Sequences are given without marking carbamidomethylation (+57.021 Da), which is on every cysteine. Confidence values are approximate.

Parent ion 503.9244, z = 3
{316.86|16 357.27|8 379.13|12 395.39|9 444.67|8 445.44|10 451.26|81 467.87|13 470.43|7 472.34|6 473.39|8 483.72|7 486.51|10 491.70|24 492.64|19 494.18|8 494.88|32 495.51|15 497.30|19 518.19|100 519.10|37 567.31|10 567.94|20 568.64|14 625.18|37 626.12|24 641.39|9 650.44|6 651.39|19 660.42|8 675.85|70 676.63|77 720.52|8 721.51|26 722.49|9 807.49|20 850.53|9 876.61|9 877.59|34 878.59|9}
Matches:
1. CTNKGVESQFLVK - 95%
Modified residues: only the fixed ones; Formula: C65H108N18O21S; Backbone bonds with an ion: 5 of 12; Measured neutral mass: 1508.751 Da
Assigned peaks: 721.51 [y6], 850.53 [y7], 379.13 [y10 3+], 625.18 [y11 2+], 675.85 [y12 2+], 660.42 [b6], 395.39 [b7 2+], 722.49 [y6 M+1]

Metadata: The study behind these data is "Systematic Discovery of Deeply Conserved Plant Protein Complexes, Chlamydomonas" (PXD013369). The sample comes from Chlamydomonas reinhardtii. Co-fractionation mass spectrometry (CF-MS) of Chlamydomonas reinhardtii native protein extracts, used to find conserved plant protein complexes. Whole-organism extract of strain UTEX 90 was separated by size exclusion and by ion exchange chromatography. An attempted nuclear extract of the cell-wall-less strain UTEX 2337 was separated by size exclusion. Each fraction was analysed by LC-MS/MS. Native lysis (liquid N2 grinding, freeze-thaw, NP40 buffer, sonication) or CelLytic PN nuclear extraction; SEC (BioSep-SEC-s4000) or mixed-bed ion exchange (PolyWAX-PolyWAX-PolyCAT); trypsin digestion (SP3 or in solution); C18 desalting; 75 min topspeed CID LC-MS/MS on Orbitrap Fusion or Fusion Lumos. Sample details: run type: fraction series; strain: UTEX 2337 (cell wall-less); material: whole cells; extract: nuclear extract (CelLytic PN kit); method: size exclusion fractionation (BioSep-SEC-s4000), Orbitrap Fusion; fraction: 34. Cleavage enzyme: trypsin. Low-resolution MS/MS; allow 0.5 m/z on fragment masses.